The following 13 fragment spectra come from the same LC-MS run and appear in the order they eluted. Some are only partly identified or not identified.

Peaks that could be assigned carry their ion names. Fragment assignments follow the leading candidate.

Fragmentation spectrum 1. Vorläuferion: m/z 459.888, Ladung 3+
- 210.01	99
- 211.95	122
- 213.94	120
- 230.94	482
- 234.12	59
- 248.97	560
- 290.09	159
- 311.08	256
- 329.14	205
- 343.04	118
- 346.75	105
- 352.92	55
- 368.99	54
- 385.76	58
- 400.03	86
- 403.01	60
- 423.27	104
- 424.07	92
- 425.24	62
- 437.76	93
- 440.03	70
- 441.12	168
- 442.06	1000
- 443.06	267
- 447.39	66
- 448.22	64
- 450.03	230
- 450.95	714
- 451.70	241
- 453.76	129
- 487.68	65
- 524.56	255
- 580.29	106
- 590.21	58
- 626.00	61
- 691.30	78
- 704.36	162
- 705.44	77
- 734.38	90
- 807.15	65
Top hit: not identified

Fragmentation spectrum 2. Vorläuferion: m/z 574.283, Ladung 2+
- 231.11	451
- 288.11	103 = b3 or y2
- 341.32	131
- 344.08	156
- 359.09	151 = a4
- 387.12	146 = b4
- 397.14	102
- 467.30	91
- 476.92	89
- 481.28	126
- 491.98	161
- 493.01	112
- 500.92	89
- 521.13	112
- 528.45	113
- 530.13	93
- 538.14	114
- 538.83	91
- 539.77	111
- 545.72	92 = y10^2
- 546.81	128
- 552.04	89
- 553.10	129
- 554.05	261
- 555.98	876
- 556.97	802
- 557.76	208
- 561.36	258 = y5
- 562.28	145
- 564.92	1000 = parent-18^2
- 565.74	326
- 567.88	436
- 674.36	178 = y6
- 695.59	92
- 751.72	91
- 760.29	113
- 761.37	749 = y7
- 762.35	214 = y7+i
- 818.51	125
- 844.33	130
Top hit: GDDVSLDTGLR
Match confidence: moderate, 80%

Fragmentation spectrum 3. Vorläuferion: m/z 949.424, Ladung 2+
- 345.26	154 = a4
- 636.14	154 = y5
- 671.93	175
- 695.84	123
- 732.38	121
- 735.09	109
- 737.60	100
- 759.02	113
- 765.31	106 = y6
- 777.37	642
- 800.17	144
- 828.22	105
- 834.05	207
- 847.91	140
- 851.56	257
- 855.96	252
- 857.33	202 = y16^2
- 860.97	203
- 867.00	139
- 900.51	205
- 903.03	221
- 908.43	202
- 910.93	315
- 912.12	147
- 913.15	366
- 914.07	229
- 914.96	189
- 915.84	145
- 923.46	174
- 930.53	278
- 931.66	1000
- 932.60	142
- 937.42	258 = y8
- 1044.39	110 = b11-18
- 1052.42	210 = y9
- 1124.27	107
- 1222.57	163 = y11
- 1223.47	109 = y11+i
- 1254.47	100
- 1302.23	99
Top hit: LATSSTDGLDTAEDSMQR
Match confidence: strong, 90%
Elemental formula: C74H124N22O34S; Order taken from the database: L1-A2, T3-D7, G8-L9, T11-A12, D14-R18

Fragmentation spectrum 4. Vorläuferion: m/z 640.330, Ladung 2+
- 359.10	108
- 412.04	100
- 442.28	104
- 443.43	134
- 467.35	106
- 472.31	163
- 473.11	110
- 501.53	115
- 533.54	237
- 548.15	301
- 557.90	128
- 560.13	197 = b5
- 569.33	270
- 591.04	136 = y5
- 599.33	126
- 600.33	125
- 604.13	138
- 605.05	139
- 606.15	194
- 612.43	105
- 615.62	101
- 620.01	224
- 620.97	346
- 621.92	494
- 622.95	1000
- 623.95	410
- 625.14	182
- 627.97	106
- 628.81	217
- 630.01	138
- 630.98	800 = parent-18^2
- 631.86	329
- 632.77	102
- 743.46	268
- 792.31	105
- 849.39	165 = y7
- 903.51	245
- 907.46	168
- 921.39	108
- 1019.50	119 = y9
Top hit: LFAVEESLSER
Match confidence: weak, 50%

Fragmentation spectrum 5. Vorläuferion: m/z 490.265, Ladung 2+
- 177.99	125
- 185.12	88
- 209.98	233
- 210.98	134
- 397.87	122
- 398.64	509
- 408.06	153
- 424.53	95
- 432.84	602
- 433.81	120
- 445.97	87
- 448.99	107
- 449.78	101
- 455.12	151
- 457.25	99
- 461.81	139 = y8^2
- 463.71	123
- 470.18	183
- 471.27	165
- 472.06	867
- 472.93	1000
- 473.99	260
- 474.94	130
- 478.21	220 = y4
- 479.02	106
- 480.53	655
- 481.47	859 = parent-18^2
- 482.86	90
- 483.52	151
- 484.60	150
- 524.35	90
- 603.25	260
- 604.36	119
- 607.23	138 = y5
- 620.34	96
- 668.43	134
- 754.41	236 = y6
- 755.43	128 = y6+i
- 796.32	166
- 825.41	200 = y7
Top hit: GPAFEFLAK
Match confidence: strong, 85%
Elemental formula: C48H70N10O12; Order taken from the database: F6-K9

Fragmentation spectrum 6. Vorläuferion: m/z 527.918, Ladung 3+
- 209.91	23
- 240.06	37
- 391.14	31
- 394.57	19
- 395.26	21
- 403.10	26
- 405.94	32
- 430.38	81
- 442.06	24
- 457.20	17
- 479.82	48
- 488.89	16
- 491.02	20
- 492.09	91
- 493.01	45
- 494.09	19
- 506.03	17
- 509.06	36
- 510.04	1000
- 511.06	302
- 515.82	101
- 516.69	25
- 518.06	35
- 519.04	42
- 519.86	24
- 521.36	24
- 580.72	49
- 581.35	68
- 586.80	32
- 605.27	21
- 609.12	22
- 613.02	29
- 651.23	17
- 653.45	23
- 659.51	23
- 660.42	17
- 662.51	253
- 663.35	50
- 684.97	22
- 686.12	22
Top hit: none found

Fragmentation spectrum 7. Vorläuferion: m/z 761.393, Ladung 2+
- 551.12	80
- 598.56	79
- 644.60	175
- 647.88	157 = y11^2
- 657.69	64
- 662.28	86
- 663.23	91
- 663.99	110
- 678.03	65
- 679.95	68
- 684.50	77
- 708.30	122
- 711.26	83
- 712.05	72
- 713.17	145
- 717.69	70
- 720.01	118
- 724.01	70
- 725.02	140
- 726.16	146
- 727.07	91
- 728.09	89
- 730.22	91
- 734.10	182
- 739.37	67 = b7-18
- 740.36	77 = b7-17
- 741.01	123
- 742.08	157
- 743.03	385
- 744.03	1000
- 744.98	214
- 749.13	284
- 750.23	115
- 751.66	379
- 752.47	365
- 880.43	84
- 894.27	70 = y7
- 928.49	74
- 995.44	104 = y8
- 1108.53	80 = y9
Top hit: NISVLTEEFNEVK
Match confidence: moderate, 75%

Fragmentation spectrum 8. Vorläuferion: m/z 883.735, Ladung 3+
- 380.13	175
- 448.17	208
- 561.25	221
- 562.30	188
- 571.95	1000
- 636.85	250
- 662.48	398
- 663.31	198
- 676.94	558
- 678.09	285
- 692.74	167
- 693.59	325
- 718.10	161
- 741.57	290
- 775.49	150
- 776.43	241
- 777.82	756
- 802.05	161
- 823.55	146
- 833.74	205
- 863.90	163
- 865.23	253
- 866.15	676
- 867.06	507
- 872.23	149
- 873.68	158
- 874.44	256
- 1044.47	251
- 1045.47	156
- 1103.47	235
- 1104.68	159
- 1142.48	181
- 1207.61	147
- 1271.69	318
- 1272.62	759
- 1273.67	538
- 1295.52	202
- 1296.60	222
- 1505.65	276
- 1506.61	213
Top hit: unknown

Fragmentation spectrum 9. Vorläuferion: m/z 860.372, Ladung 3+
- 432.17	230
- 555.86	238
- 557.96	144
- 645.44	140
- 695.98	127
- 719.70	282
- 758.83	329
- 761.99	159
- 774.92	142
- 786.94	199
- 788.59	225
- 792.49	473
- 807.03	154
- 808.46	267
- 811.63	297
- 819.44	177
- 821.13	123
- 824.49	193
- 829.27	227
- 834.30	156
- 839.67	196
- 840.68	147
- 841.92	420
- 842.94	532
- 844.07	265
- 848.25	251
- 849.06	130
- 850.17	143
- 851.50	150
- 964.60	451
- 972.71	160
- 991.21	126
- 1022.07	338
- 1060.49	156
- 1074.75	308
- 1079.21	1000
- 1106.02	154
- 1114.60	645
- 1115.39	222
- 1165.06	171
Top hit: no reliable match

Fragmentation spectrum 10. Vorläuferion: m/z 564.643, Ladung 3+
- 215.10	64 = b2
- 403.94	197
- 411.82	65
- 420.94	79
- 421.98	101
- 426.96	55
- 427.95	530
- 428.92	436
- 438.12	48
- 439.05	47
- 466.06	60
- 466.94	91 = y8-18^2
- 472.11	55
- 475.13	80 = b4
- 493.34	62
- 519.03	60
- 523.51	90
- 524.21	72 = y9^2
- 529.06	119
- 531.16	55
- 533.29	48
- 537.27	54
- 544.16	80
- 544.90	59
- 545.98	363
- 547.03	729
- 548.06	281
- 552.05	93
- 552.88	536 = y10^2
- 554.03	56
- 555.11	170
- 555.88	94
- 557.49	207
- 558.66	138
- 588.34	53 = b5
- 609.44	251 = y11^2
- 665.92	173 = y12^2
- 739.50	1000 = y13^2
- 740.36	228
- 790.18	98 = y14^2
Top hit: ITFLIGPDVSAHFFK
Match confidence: strong, 90%
Elemental formula: C83H122N18O20; Order taken from the database: P7-K15

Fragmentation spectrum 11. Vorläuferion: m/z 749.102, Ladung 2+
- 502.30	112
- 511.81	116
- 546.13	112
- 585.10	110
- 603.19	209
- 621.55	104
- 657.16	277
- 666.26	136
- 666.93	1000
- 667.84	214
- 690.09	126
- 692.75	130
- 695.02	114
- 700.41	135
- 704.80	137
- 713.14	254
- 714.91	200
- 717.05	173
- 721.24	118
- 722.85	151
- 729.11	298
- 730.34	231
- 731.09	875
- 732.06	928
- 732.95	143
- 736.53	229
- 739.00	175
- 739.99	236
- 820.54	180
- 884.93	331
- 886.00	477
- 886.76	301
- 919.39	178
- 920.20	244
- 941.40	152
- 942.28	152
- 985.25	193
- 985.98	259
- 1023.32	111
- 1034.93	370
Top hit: unknown

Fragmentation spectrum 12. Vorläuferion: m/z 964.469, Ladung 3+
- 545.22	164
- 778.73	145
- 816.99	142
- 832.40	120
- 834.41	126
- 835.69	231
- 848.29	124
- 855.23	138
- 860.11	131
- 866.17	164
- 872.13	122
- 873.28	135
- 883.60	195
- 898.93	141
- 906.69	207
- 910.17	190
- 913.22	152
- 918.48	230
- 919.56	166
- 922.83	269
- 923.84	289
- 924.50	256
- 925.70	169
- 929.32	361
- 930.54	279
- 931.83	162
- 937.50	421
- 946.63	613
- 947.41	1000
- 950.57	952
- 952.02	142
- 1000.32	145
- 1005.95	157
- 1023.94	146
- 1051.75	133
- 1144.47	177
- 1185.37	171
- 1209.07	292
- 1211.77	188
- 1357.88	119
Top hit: no peptide assigned

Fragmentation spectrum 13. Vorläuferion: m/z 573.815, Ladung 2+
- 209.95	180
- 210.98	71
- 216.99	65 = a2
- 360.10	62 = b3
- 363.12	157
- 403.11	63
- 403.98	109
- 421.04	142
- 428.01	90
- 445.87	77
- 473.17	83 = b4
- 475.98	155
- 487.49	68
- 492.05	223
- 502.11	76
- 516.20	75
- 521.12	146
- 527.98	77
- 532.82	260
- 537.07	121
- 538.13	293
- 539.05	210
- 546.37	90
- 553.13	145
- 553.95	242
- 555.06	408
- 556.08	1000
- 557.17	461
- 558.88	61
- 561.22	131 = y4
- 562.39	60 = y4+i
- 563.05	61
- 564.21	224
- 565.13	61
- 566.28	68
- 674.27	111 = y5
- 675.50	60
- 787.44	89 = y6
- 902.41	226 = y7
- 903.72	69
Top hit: MLDLIDWLK
Match confidence: strong, 90%
Elemental formula: C54H87N11O14S; Order taken from the database: M1-L2, D6-K9

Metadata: Only two runs are present: one labelled as a control and one labelled 'PDSSalt', probably a salt treatment or a different sample type. The peptides result from digestion with trypsin. Note that fragmentation was by CID. Expect fragment mass errors of up to 0.5 m/z.